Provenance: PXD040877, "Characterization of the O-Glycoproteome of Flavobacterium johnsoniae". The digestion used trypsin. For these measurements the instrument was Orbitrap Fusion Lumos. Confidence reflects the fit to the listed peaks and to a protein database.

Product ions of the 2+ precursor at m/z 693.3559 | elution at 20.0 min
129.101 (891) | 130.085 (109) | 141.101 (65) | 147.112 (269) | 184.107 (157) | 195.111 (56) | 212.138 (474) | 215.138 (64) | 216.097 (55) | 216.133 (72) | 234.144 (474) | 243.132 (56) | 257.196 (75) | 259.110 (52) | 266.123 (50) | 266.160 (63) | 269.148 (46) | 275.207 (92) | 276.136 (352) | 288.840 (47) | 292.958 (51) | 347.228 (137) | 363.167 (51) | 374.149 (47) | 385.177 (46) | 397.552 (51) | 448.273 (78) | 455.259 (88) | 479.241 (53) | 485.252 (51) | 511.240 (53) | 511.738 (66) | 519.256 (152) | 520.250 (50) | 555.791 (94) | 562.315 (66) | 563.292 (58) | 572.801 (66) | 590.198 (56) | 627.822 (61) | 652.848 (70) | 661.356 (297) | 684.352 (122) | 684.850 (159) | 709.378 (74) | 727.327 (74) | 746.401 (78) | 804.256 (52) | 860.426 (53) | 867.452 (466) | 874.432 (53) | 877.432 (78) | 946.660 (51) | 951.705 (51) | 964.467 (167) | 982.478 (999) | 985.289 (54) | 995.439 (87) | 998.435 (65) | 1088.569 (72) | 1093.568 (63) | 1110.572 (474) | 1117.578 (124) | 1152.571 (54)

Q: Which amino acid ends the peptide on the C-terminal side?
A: K (lysine).

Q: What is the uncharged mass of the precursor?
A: A neutral mass of 1384.697 Da follows from (m/z − 1.00728) × 2.

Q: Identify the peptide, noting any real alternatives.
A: M(ox)KKDGTFNTLSK
Certainty: 99%

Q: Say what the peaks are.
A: 147.112 -> y1, 234.144 -> y2, 347.228 -> y3, 448.273 -> y4, 562.315 -> y5, 709.378 -> y6, 867.452 -> y8, 982.478 -> y9, 1110.572 -> y10, 555.791 -> y10^2, 276.136 -> b2, 519.256 -> b4, 520.250 -> b9^2, 1152.571 -> b10, 129.101 -> y1-18, 130.085 -> y1-17, 216.133 -> y2-18, 964.467 -> y9-18, 212.138 -> b2-64, 259.110 -> b2-17, 455.259 -> b4-64, 874.432 -> b8-64, 511.240 -> b9-18^2, 511.738 -> b9-17^2, 1088.569 -> b10-64, 661.356 -> parent-64^2, 684.352 -> parent-18^2, 684.850 -> parent-17^2, 215.138 -> int. TL, 216.097 -> int. NT, 257.196 -> int. KK, 363.167 -> int. TFN